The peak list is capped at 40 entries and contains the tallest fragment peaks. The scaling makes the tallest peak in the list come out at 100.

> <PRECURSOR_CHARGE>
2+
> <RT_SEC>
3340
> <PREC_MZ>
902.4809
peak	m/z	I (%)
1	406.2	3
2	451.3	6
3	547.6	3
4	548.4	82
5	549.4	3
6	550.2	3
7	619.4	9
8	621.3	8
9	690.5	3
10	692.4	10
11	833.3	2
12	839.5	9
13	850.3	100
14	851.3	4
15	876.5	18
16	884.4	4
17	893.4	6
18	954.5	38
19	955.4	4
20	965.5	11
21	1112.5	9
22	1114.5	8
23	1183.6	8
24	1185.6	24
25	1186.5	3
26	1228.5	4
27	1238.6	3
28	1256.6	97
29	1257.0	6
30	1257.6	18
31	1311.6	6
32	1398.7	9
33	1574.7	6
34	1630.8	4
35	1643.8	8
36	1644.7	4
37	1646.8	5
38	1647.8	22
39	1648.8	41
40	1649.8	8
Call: (+304.21)-TSGAAFDC(+57.02)AAPK(+304.21)
Match confidence: 0.99
Formula: C66[13C]14H128N16[15N]4O24S; Precursor error: -0.5 ppm; Share of listed intensity explained: 76%; Bonds covered: 11 of 11; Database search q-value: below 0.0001; Protein: Cytochrome (KY5_6931, A0A291QJP6); Neutral mass: 1802.947 Da; Order taken from the database: none
Fragment ions: {"b1": 406.2, "y1": 451.3, "y2": 548.4, "y2 13C": 549.4, "b3": 550.2, "y3": 619.4, "b4": 621.3, "y4": 690.5, "b5": 692.4, "b6": 839.5, "y5": 850.3, "y5 13C": 851.3, "parent-18^2": 893.4, "b7": 954.5, "b7 13C": 955.4, "y6": 965.5, "y7": 1112.5, "b8": 1114.5, "y8": 1183.6, "b9": 1185.6, "b9 13C": 1186.5, "a10": 1228.5, "b10-18": 1238.6, "b10": 1256.6, "y10": 1311.6, "y11": 1398.7}

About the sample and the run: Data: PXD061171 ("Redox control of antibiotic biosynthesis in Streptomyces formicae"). Organism(s): Streptomyces formicae. Proteins were subjected to digestion with trypsin. Instrument: Orbitrap Eclipse, CID. The fragment scans are low resolution (about ±0.5 m/z).